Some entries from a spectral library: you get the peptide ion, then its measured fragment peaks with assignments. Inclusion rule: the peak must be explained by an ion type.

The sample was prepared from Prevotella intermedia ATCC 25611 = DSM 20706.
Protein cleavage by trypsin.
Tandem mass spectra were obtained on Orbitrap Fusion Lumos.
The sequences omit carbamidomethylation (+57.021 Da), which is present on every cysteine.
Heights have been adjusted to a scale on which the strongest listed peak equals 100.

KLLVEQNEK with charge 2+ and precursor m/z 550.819
84.04 1 Imm-E-18
84.08 47 Imm-K-17
86.10 5 Imm-L/I
101.11 8 a1
102.06 2 Imm-E
129.10 100 y1-18
130.09 4 y1-17
147.11 10 y1
185.17 2 internal-LV-28
199.18 2 internal-LL-28
213.16 2 internal-LV
214.19 2 a2
224.18 6 b2-18
225.16 7 b2-17
227.18 3 internal-LL
229.12 1 internal-VE
240.10 1 internal-EQ-18
242.19 9 b2
244.09 2 internal-NE
258.11 1 internal-EQ
258.15 3 y2-18
276.15 1 y2
327.28 3 a3
337.26 6 b3-18
338.25 2 b3-17
342.20 1 internal-LVE
354.14 2 internal-EQN-18
355.27 7 b3
357.18 3 internal-VEQ
372.15 2 internal-EQN
373.18 3 y3-17
390.20 7 y3
426.35 2 a4
437.31 1 b4-17
454.34 5 b4
455.29 1 internal-LLVE
470.26 2 internal-LVEQ
500.25 3 y4-18
501.19 2 internal-EQNE
501.24 5 y4-17
518.26 9 y4
541.81 1 p-18^2
542.31 7 p-17^2
542.81 9 p-17^2 M+1
583.38 1 b5
629.29 3 y5-18
647.31 23 y5
711.44 2 b6
729.35 1 y6-17
746.37 30 y6
825.49 2 b7
841.44 1 y7-18
842.44 2 y7-17
859.46 54 y7
954.53 3 b8
955.53 4 b8 M+1
972.54 32 y8
Confidence: very strong

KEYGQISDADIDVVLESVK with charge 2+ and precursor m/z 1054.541
129.10 48 y1-18
130.09 14 y1-17
136.08 9 Imm-Y
147.11 35 y1
186.09 16 internal-GQ
213.16 8 internal-VL
240.13 30 b2-18
241.12 7 b2-17
243.13 14 internal-LE
246.18 21 y2
258.14 13 b2
299.17 7 internal-GQI
312.16 14 internal-LES-18
314.17 8 internal-DVV
328.19 7 internal-IDV
330.17 8 internal-LES
333.21 55 y3
344.15 7 internal-DID
349.15 51 internal-YGQ
389.13 12 internal-SDAD
403.20 18 b3-18
415.18 6 internal-DADI
421.21 26 b3
427.26 6 internal-IDVV
444.25 11 y4-18
462.26 44 y4
478.19 7 internal-EYGQ
478.23 11 b4
575.34 68 y5
589.26 25 b5-17
606.29 32 b5
610.79 5 b11^2
659.30 5 b12-18^2
668.31 47 b12^2
674.41 44 y6
691.38 29 a6
701.36 7 b6-18
702.35 11 b6-17
717.84 26 b13^2
719.37 57 b6
767.38 8 b14^2
773.48 32 y7
806.41 13 b7
888.50 26 y8
921.43 24 b8
992.47 12 b9
1001.59 26 y9
1045.54 9 p-18^2
1046.03 16 p-17^2
1090.48 6 b10-17
1107.50 45 b10
1116.61 21 y10
1187.65 35 y11
1220.58 12 b11
1302.68 29 y12
1335.61 71 b12
1389.71 100 y13
1434.68 44 b13
1502.79 38 y14
1533.74 30 b14
1646.83 6 b15
1687.87 15 y16
1850.94 9 y17
Confidence: very strong